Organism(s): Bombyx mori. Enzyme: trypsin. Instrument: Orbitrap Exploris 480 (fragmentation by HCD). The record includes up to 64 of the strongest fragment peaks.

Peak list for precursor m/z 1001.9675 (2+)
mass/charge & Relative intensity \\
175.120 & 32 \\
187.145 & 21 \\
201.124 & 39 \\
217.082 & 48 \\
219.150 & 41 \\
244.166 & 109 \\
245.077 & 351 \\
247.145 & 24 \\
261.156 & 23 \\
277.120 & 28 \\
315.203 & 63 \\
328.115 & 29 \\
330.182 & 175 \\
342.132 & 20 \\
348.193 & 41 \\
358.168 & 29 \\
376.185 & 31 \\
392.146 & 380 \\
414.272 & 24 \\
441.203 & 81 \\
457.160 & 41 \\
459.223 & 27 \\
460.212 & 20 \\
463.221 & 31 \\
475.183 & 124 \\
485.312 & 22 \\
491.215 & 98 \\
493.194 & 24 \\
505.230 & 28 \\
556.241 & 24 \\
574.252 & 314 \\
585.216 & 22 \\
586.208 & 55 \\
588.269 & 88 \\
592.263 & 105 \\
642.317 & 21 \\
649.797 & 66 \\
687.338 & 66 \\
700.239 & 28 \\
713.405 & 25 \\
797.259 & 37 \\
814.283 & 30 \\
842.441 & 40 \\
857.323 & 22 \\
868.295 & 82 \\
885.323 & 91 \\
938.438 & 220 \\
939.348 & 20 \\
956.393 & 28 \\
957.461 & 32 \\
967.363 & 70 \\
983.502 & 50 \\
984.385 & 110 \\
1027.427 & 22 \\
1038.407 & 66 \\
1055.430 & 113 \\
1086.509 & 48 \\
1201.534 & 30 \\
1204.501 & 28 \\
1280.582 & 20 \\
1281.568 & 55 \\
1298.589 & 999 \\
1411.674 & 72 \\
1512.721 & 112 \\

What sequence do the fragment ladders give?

The precursor's neutral mass is 2001.920 Da, given m/z 1001.9675 and charge 2+.

In the y series, reading runs from the C-terminus and begins at water plus a proton (19.018):
y2 244.166: +225.148 = a mass that would fit K + P
y3 315.203: +71.037 = A
y4 414.272: +99.069 = V
y5 485.312: +71.040 = A
y? 842.441: +357.129 = unidentified residues
y? 957.461: +115.020 = D
y? 1086.509: +129.048 = E
y? 1201.534: +115.025 = D
y? 1298.589: +97.055 = P
y? 1411.674: +113.085 = L/I
y? 1512.721: +101.047 = T
The whole peptide (MH+) lies 490.21 above the last y ion, matching unidentified residues

b ions in order from the N-terminus, measured from a proton (1.007):
b2 245.077: +244.070 = a mass that would fit D + E, or M(+15.99) + P
b3 392.146: +147.069 = F
b4 491.215: +99.069 = V
b5 592.263: +101.048 = T

Partial sequence: [244.070 Da]FVTLPDED[357.129 Da]AVA[225.148 Da]. Any L could be I.

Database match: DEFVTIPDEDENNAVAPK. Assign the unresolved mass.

DE weighs 244.070, for the gap of 244.070.
ENN weighs 357.128, for the gap of 357.129.
PK weighs 225.148, for the gap of 225.148.
The whole peptide comes to 2001.917 Da, against 2001.920 measured.

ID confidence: 0.99
Fragment matches: 1298.589 [y12] | 392.146 [b3] | 245.077 [b2] | 574.252 [b5-H2O] | 330.182 [int(FVT-H2O)] | 1512.721 [y14] | 244.166 [y2] | 592.263 [b5] | 491.215 [b4] | 1411.674 [y13] | 649.797 [y12^2] | 687.338 [b6-H2O] | 315.203 [y3] | 1281.568 [y12-NH3] | 217.082 [a2] | 1086.509 [y10] | 219.150 [int(FV-CO)] | 457.160 [int(PDED)] | 348.193 [int(FVT)] | 842.441 [y8] | 201.124 [int(VT)] | 957.461 [y9] | 463.221 [a4] | 376.185 [int(EFV)] | 1201.534 [y11] | 700.239 [int(PDEDEN)] | 277.120 [int(EF)] | 414.272 [y4] | 247.145 [int(FV)] | 485.312 [y5] | 1280.582 [y12-H2O] | 342.132 [int(PDE)]